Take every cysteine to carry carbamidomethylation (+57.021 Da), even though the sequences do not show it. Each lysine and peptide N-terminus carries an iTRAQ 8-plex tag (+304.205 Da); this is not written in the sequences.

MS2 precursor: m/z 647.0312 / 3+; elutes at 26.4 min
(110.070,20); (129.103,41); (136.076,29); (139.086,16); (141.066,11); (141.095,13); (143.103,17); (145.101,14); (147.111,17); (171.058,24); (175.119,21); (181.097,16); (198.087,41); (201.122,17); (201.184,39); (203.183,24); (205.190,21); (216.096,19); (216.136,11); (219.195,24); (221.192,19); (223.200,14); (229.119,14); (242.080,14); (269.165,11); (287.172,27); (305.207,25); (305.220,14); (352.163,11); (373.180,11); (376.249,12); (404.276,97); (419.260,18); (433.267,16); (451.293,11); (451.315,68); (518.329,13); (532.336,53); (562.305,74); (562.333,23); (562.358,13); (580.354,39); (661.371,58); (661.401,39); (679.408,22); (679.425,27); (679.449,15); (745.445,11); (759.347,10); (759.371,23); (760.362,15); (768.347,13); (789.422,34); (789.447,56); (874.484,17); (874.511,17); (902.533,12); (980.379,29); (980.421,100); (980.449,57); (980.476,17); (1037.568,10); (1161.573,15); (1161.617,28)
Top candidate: VQEQLGSDVVEK
Probability: 90%
Theoretical neutral mass: 1938.0883 Da
Precursor error: -8.5 ppm
Backbone bonds with an ion: 9 of 11
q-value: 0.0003
Source protein: Phosphomannomutase (PMM2, A0ABI7WPV6)
Residues: 52-63
Order not fixed by the main ion series: G6-D8
Fragment ions: {"451.32": "y1", "580.35": "y2", "679.43": "y3", "1037.57": "y7", "404.28": "b1", "532.34": "b2", "661.37": "b3", "789.45": "b4", "902.53": "b5", "1161.62": "b8", "562.36": "y2-18"}

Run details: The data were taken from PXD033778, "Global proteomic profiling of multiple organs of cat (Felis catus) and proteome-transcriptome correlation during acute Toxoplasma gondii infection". The sample was sourced from Felis catus. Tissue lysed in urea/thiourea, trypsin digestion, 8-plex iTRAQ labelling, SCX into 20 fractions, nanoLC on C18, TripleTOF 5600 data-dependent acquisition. Sample details: time: 7 days post-infection. For digestion, trypsin was used. Spectra were acquired on TripleTOF 5600.